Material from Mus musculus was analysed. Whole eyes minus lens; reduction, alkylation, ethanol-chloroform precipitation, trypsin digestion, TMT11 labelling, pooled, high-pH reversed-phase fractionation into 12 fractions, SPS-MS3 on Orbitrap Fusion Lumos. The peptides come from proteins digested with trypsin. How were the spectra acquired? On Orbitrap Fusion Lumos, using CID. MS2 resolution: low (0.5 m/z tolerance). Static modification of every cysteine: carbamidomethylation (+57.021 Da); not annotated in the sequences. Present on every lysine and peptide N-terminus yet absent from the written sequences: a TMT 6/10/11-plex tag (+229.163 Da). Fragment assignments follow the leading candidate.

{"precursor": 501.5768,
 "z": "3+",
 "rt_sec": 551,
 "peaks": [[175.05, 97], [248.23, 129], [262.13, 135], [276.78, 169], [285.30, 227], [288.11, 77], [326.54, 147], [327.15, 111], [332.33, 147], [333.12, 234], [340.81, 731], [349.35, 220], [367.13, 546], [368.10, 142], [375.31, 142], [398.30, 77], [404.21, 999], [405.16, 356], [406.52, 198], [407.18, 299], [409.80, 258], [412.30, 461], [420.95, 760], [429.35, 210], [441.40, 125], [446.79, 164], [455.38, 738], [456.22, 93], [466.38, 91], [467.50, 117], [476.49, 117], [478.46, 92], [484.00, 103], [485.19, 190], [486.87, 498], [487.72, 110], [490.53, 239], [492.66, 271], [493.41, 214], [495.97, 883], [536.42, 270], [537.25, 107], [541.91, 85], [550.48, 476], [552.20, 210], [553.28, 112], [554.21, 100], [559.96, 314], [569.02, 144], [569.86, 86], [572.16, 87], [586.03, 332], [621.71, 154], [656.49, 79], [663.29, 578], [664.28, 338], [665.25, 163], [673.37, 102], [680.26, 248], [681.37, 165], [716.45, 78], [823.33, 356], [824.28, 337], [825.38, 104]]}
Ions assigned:
* 175.05 = y1
* 262.13 = y2
* 333.12 = y3
* 404.21 = y4
* 663.29 = y6
* 332.33 = y6^2
* 823.33 = y7
* 412.30 = y7^2
* 476.49 = y8^2
* 569.02 = y10^2
* 367.13 = b1
* 248.23 = b2^2
* 552.20 = b3
* 276.78 = b3^2
* 680.26 = b4
* 340.81 = b4^2
* 420.95 = b5^2
* 550.48 = b7^2
* 586.03 = b8^2
* 621.71 = b9^2
* 656.49 = b10-NH3^2
* 368.10 = b1+i
* 405.16 = y4+i
Best match: HQGQCCVAASR [99%]
PTMs: only the fixed ones | Calculated mass: 1501.7081 Da | Mass error: +0.3 ppm | Explained intensity: 48% | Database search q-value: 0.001 | Specificity: one end was not made by the enzyme | Stretches of unproven order: C6-V7